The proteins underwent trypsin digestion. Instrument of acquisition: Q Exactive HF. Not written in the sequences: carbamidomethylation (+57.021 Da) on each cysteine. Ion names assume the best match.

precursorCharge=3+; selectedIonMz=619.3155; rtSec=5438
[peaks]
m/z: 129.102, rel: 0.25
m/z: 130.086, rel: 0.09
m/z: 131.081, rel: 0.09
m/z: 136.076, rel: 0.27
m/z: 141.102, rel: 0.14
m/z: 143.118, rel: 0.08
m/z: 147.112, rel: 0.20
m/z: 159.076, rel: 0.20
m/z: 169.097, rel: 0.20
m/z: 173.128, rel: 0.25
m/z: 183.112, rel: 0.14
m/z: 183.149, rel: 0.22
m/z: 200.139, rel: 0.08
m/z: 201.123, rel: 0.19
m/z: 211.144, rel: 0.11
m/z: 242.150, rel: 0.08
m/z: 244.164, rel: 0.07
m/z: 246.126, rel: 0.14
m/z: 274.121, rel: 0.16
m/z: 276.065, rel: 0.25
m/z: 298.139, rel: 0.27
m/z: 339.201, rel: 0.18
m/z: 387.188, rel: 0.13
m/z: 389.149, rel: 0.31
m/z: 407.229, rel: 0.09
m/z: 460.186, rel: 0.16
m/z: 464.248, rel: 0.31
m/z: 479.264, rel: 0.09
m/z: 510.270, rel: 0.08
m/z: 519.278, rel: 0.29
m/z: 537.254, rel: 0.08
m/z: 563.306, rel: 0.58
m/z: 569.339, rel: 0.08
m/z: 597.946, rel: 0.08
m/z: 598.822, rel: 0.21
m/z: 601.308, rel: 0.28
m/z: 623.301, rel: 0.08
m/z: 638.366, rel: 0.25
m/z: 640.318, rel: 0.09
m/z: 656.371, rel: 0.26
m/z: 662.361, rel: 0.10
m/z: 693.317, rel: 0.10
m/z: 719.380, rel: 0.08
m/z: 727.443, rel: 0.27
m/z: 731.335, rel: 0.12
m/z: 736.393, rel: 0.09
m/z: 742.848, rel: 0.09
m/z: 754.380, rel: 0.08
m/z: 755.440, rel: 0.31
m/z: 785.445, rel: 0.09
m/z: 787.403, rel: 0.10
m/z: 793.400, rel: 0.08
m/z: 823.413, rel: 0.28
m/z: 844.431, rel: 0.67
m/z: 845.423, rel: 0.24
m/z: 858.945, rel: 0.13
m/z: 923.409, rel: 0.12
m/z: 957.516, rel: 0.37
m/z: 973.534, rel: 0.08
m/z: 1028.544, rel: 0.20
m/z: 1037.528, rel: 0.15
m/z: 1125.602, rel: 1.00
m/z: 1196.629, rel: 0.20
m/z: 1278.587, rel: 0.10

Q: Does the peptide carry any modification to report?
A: No, none.

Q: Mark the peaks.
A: 129.102 (y1-H2O), 130.086 (y1-NH3), 131.081 (a2), 136.076 (immonium Y), 141.102 (int(AP-CO)), 147.112 (y1), 159.076 (b2), 169.097 (int(AP)), 242.150 (int(ALG)), 244.164 (a3), 246.126 (int(CL-CO)), 274.121 (int(CL)), 276.065 (int(DC)), 339.201 (int(PALG)), 387.188 (b4), 389.149 (int(IDC)), 407.229 (y3), 460.186 (int(DCLA)), 464.248 (y4), 479.264 (y9++), 563.306 (y11++), 598.822 (y12++), 601.308 (y5), 731.335 (b7), 787.403 (y7), 844.431 (y8), 957.516 (y9), 1028.544 (y10), 1125.602 (y11), 1196.629 (y12)

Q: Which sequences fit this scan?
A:
1. TGIDCLAPALGSVHGPYK [99%]